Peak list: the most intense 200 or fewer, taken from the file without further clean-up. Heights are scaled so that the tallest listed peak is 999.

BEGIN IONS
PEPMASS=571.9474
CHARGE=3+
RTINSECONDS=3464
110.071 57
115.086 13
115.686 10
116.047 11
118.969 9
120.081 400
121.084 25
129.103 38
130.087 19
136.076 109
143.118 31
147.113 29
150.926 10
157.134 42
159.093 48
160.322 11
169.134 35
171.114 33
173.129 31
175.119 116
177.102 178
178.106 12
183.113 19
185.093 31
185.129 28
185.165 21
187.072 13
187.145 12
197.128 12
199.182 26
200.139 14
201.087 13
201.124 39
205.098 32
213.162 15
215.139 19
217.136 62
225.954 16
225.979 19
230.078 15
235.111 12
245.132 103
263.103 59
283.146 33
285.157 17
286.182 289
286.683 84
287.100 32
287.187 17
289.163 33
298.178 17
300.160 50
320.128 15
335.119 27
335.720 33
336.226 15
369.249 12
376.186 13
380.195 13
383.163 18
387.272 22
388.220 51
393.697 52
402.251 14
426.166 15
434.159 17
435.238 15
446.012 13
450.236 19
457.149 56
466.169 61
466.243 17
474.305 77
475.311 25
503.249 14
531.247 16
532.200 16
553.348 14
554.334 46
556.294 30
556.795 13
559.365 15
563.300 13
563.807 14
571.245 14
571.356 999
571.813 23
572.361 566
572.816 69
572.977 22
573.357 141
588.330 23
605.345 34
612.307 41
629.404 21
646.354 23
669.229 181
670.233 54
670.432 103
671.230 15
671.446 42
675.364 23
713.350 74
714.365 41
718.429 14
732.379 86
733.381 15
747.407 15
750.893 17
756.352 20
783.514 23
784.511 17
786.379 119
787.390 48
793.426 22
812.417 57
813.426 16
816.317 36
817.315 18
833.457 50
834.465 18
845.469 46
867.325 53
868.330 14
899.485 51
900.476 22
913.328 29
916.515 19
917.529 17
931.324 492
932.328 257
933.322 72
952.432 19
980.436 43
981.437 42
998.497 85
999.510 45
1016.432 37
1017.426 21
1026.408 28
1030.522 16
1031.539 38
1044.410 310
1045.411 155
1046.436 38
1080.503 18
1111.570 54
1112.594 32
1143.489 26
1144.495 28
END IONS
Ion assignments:
175.12	y1
387.27	y3
474.31	y4
286.18	y5²⁺
670.43	y6
335.72	y6²⁺
783.51	y7
457.15	b4
669.23	b6
335.12	b6²⁺
931.32	b8
466.17	b8²⁺
1044.41	b9
1143.49	b10
553.35	y5-H2O
554.33	y5-NH3
867.33	b8-CH4SO
913.33	b8-H2O
1026.41	b9-H2O
169.13	internal VP-CO
173.13	internal SL-CO
183.11	internal SL-H2O
185.09	internal PS
185.17	internal LV-CO
197.13	internal VP
201.12	internal SL
213.16	internal LV
263.10	internal DF
298.18	internal PSL
376.19	internal FDL
110.07	imm. H
120.08	imm. F
121.08	imm. F iso1
286.68	y5²⁺ iso1
287.19	y5²⁺ iso2
475.31	y4 iso1
670.23	b6 iso1
784.51	y7 iso1
868.33	b8-CH4SO iso1
932.33	b8 iso1
1045.41	b9 iso1
1144.50	b10 iso1
Sequences that fit:
1. HDM[Oxidation]GPDFDLVPSLVR (0.99)
Chemical formula: C75H116N20O24S
Calculated mass: 1712.8192 Da
Precursor error: +0.7 ppm
Neutral mass: 1712.820 Da

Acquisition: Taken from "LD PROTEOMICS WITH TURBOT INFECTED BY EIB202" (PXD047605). The biological material was derived from Scophthalmus maximus. Sample conditions: material: liver lipid droplets; time: 48 hours post-injection; treatment: PBS injection (control). The protease used was trypsin. Instrument and fragmentation method: Q Exactive HF, HCD.